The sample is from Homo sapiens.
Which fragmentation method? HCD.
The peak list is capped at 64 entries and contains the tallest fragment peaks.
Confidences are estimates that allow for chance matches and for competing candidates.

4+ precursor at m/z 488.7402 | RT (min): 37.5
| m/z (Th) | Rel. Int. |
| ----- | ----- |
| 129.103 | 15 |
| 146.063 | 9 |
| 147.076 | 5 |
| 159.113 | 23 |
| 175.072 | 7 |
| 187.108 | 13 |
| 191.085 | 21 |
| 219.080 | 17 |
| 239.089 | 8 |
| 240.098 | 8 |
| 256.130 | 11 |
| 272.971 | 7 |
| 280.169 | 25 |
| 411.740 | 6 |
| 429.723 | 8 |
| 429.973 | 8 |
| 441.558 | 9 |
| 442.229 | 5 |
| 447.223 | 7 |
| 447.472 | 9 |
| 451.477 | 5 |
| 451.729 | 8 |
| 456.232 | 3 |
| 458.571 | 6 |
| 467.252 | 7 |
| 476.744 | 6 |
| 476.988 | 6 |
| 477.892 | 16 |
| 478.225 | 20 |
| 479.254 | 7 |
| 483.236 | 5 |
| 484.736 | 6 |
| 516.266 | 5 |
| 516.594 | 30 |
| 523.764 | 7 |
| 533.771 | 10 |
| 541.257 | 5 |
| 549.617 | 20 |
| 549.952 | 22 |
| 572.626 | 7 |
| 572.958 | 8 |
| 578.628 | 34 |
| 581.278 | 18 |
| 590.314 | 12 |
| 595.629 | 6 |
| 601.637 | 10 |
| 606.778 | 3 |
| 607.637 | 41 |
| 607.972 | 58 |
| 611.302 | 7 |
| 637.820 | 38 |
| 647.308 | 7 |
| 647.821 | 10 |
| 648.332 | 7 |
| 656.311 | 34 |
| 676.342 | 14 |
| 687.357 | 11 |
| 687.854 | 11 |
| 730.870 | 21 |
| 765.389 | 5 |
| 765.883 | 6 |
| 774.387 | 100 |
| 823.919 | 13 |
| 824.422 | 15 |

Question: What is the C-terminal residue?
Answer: R = arginine.

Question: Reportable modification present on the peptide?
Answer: No.

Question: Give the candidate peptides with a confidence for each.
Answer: MSSVSSVLDEKDDDRIR
Certainty: very strong, 99%
Alternatives: nothing close

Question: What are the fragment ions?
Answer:
280.169 y4++
523.764 y8++
581.278 y9++
637.820 y10++
687.357 y11++
458.571 y11+++
730.870 y12++
774.387 y13++
516.594 y13+++
823.919 y14++
549.617 y14+++
578.628 y15+++
607.637 y16+++
219.080 b2
191.085 a2
147.076 internal SS-CO
159.113 internal SV-CO
175.072 internal SS
187.108 internal SV
549.952 y14+++ iso1
607.972 y16+++ iso1
687.854 y11++ iso1
824.422 y14++ iso1

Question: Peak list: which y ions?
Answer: y4, y8, y9, y10, y11, y12, y13, y14, y15 and y16.

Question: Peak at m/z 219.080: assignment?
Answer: Assignment for m/z 219.080: b2, i.e. the first 2 residues (MS), charge 1+.

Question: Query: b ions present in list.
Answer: b2.